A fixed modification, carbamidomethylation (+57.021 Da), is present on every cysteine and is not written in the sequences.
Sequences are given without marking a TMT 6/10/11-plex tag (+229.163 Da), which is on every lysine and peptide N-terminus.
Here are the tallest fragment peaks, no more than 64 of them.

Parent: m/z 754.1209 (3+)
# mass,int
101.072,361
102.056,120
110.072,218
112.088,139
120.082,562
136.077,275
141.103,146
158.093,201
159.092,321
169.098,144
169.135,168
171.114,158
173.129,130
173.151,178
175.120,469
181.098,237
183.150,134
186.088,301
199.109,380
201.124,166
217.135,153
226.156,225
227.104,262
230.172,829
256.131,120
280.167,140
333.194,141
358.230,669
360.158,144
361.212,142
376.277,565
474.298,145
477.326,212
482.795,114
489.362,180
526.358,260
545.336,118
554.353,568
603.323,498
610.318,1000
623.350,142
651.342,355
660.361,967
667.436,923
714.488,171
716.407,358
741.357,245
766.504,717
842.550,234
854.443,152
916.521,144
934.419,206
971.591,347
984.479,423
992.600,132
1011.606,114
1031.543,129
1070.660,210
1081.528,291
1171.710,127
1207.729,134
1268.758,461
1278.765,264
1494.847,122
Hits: {"QPVLVPEPTVEQTIVILR": 0.99}
Modified residues: only the fixed ones
Monoisotopic mass: 2259.3405 Da
Error: +0.2 ppm
Share of listed intensity explained: 38%
Cleavages seen: 11 of 17
Source protein: ATP-dependent Clp protease ATP-binding subunit (clpC2, Q0K1F3)
Protein positions: 422-439
Organism: Cupriavidus necator
Residues whose order the peaks leave open: P2-V3, P6-E7, T13-L17
Assigned peaks: imm Q at 101.072, imm E at 102.056, imm R-NH3 at 112.088, y1-NH3+ at 158.093, y1+ at 175.120, intact tag at 230.172, b1+ at 358.230, a3+ at 526.358, b3+ at 554.353, b4+ at 667.436, y6+ at 714.488, b5+ at 766.504, y7+ at 842.550, y8+ at 971.591, b7+ at 992.600, y9+ at 1070.660, y10+ at 1171.710, y11+ at 1268.758, y13+ at 1494.847

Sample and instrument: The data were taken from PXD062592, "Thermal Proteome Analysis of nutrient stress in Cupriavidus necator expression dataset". In terms of species, the sample is from Cupriavidus necator H16. Sample conditions: strain: H16; material: cells. The peptides result from digestion with trypsin. Measurements were performed with Q Exactive as the instrument. Fragment m/z values are singly charged equivalents where a charge could be assigned, and as recorded otherwise.